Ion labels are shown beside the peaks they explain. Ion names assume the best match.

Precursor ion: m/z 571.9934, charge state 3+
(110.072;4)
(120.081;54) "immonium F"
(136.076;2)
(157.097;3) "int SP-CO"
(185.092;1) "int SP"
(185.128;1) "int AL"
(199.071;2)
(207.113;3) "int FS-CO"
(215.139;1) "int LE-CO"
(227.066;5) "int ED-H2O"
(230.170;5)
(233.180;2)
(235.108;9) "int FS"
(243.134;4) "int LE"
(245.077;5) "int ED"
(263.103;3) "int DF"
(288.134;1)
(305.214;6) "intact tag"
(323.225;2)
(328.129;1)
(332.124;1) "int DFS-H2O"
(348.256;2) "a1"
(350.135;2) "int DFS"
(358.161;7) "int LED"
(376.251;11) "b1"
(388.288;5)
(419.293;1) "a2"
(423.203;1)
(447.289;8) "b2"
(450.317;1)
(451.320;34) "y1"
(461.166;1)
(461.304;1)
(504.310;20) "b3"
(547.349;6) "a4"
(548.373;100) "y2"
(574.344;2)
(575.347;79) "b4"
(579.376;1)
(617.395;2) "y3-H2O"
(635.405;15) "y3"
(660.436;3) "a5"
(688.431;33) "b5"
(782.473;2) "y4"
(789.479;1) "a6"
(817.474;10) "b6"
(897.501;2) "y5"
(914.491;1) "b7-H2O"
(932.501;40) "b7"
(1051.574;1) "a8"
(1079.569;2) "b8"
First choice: [TMTpro]-AAGALEDFSPK[TMTpro]
Estimated confidence: almost certain, 99%
Mods: a TMTpro tag on the N-terminus and a TMTpro tag on K11 | Chemical formula: C65[13C]14H126N14[15N]4O23 | Precursor error: -0.6 ppm | Backbone bonds with an ion: 10 of 10 | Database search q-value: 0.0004 | Neutral mass: 1712.958 Da | Order not fixed by the main ion series: none

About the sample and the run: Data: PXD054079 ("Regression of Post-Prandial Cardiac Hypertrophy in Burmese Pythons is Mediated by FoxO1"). The origin of the sample is Python bivittatus. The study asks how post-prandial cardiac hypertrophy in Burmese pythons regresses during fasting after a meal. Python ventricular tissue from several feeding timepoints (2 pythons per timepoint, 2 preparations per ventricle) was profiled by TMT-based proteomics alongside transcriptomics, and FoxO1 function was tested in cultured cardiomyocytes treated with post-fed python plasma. Conditions of this sample: material: heart ventricle tissue; mixed: pooled feeding timepoints (TMT multiplex). Proteins were proteolysed with trypsin. For these measurements the instrument was Q Exactive HF-X. These are deconvoluted peaks, so an ion of higher charge, the precursor included, can appear at its 1+ m/z.